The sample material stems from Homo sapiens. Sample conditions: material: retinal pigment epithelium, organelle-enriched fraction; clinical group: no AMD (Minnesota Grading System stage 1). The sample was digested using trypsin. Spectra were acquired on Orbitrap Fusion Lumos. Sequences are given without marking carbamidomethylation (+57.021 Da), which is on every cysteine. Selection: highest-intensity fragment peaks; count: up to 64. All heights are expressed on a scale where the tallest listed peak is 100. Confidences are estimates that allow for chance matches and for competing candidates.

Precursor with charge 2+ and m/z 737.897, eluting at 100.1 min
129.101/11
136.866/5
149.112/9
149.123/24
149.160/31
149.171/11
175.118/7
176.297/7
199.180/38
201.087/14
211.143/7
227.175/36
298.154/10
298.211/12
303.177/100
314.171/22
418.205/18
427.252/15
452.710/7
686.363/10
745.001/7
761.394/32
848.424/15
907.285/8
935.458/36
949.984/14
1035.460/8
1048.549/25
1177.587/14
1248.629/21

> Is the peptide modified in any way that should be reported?
Reportable modification: yes; deamidation on N11.

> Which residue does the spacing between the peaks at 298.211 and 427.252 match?
Delta = 129.041; match: glutamate (E) (residue mass 129.043).

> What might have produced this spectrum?
1) LLAELSSPFVN(deam)QR 98%

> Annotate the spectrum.
y1	175.118
a2	199.180
int. AE	201.087
b2	227.175
b3	298.211
y2	303.177
int. LAE	314.171
y3	418.205
b4	427.252
y6	761.394
y7	848.424
y8	935.458
y9	1048.549
y10	1177.587
y11	1248.629

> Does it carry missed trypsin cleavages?
Missed cleavages: none.

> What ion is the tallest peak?
That's y2 at m/z 303.177, in other words the last 2 residues (QR), charge 1+.

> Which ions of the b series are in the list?
b2, b3 and b4.